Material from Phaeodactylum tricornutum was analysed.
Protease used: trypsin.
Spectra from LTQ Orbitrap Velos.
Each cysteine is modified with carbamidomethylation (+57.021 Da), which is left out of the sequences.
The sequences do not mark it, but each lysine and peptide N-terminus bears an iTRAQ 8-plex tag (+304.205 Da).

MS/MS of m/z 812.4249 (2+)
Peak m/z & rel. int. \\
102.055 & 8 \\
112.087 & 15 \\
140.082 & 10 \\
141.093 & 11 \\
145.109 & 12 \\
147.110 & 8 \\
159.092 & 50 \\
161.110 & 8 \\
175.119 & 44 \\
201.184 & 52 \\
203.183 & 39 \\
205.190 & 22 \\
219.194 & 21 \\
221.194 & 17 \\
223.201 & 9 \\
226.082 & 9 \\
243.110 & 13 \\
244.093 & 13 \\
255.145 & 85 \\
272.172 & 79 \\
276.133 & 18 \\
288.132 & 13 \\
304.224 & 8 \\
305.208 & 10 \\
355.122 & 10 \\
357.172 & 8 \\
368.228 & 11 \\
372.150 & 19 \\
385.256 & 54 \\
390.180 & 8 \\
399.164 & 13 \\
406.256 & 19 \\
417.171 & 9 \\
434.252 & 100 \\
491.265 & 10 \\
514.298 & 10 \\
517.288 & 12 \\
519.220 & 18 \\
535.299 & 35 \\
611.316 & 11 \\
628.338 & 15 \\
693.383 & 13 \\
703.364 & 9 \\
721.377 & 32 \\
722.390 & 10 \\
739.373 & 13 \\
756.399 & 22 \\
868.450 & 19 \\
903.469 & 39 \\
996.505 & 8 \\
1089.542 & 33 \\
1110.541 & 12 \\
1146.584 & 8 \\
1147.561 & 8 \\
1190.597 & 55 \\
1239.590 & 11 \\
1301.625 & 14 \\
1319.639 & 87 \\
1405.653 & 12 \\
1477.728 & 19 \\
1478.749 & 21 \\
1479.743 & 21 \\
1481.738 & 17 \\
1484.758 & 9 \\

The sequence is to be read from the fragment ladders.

The precursor at m/z 812.4249 with charge 2+ has a neutral mass of 1622.835 Da.

Here is the y series, read from the C-terminus and starting from water plus a proton (19.018):
y1 175.119: +156.101 = R
y2 272.172: +97.053 = P
y3 385.256: +113.084 = L/I
y4 514.298: +129.042 = E
y5 628.338: +114.040 = N
y6 756.399: +128.061 = Q
y7 903.469: +147.070 = F
y8 1089.542: +186.073 = W
y9 1190.597: +101.055 = T
Gap from the last y ion to MH+: 433.25 = E with the terminal +304.21

b-ion ladder, read starting at the N-terminus, from a single proton (1.007):
b1 434.252: +433.245 = E with the terminal +304.21
b2 535.299: +101.047 = T
b3 721.377: +186.078 = W
b4 868.450: +147.073 = F
b5 996.505: +128.055 = Q
b6 1110.541: +114.036 = N
b7 1239.590: +129.049 = E
Spacing between the final b ion and MH+ minus water: 366.24 = an open gap

The peptide comes out as ETWFQNELPR, calculated mass 1622.836 Da. The steps do not tell L from I, so the letters chosen there are not shown by the ladders.

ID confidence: firm, 99%
Peaks accounted for: imm(E) 102.055; imm(R-NH3) 112.087; imm(W) 159.092; y1 175.119; internal-NE-H2O 226.082; internal-QN 243.110; internal-NE 244.093; y2-NH3 255.145; y2 272.172; internal-FQ 276.133; internal-TW 288.132; y3-NH3 368.228; internal-QNE 372.150; y3 385.256; a1 406.256; b1 434.252; y4 514.298; b2-H2O 517.288; internal-FQNE 519.220; b2 535.299; y5-NH3 611.316; y5 628.338; a3 693.383; b3-H2O 703.364; b3 721.377; y6-NH3 739.373; y6 756.399; b4 868.450; y7 903.469; b5 996.505; y8 1089.542; b6 1110.541; y9 1190.597; b7 1239.590